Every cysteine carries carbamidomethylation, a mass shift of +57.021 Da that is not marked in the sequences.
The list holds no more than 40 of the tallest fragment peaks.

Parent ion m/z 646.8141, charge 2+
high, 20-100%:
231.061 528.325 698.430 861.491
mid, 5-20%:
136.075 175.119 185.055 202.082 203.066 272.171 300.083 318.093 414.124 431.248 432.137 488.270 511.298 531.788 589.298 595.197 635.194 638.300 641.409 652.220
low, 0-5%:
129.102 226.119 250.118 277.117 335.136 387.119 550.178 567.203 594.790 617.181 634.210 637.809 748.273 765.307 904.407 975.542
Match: DDSNYGIPQKR, 0.99
Chemical formula: C54H85N17O20 | Monoisotopic mass: 1291.6157 Da | Measured neutral mass: 1291.614 Da
Fragment annotation:
  136.075 Y immonium
  175.119 y1
  202.082 internal SN
  203.066 a2
  226.119 internal PQ
  231.061 b2
  300.083 b3-H2O
  318.093 b3
  335.136 internal NYG
  414.124 b4-H2O
  431.248 y7++
  432.137 b4
  488.270 y8++
  511.298 y4-NH3
  528.325 y4
  531.788 y9++
  567.203 a5
  589.298 y10++
  595.197 b5
  634.210 b6-H2O
  635.194 b6-NH3
  637.809 precursor-H2O++
  638.300 precursor-NH3++
  641.409 y5
  652.220 b6
  698.430 y6
  748.273 b7-NH3
  765.307 b7
  861.491 y7
  975.542 y8

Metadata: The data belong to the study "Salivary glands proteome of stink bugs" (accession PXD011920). The digestion used trypsin. The instrument in this experiment was Q Exactive Plus.